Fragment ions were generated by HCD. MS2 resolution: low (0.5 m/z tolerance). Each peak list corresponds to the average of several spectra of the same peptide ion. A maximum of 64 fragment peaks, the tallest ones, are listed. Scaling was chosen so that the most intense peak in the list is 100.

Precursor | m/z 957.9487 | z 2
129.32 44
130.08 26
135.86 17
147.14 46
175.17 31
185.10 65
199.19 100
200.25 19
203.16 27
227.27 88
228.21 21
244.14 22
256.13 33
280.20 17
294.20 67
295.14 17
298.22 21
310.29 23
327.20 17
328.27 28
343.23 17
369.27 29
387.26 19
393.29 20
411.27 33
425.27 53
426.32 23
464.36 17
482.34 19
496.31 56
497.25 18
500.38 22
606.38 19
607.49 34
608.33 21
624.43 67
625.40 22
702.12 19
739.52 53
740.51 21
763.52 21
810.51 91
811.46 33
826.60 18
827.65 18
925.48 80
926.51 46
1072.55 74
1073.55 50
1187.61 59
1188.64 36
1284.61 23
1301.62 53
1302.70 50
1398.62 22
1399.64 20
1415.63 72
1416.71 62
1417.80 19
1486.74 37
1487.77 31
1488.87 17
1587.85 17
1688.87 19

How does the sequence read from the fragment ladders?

Neutral mass 1913.883 Da (precursor m/z 957.9487, 2+).

y fragments, read from the C-terminus, starting with one water and one proton (19.018):
y1 147.14: +128.12 = K/Q
y2 294.20: +147.06 = F
y3 425.27: +131.07 = M
y4 496.31: +71.04 = A
y5 624.43: +128.12 = K/Q
y6 739.52: +115.09 = D
y7 810.51: +70.99 = A
y8 925.48: +114.97 = D
y9 1072.55: +147.07 = F
y10 1187.61: +115.06 = D
y11 1301.62: +114.01 = N
y12 1415.63: +114.01 = N
y13 1486.74: +71.11 = A
y14 1587.85: +101.11 = T
y15 1688.87: +101.02 = T
Step from the final y ion to the whole peptide (MH+): 226.02 = a gap that could be E + P, or L/I + L/I

From a start of one proton (1.007), the b ions read from the N-terminal end:
b2 227.27: +226.26 = a gap that could be E + P, or L/I + L/I
b3 328.27: +101.00 = T
b5 500.38: +172.11 = a gap that could be A + T, or D + G

From these steps alone: [226.26]TTANNDFDAD(K/Q)AMF(K/Q).

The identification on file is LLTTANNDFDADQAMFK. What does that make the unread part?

226.26 Da is LL, whose residues add up to 226.168.
Total: 1913.883 Da calculated, 1913.883 Da from the precursor.

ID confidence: secure
Peak identities:
- y1, 147.14
- y2, 294.20
- y3, 425.27
- y4, 496.31
- y5, 624.43
- y6, 739.52
- y7, 810.51
- y8, 925.48
- y9, 1072.55
- y10, 1187.61
- y11, 1301.62
- y12, 1415.63
- y13, 1486.74
- y14, 1587.85
- y15, 1688.87
- b2, 227.27
- b3, 328.27
- b5, 500.38
- y5-H2O, 606.38
- y11-NH3, 1284.61
- y12-NH3, 1398.62
- b3-H2O, 310.29
- b4-H2O, 411.27
- b5-H2O, 482.34
- a2, 199.19
- y4 13C, 497.25
- y5 13C, 625.40
- y6 13C, 740.51
- y7 13C, 811.46
- y8 13C, 926.51
- y9 13C, 1073.55
- y10 13C, 1188.64
- y11 13C, 1302.70
- y12-NH3 13C, 1399.64
- y12 13C, 1416.71
- y13 13C, 1487.77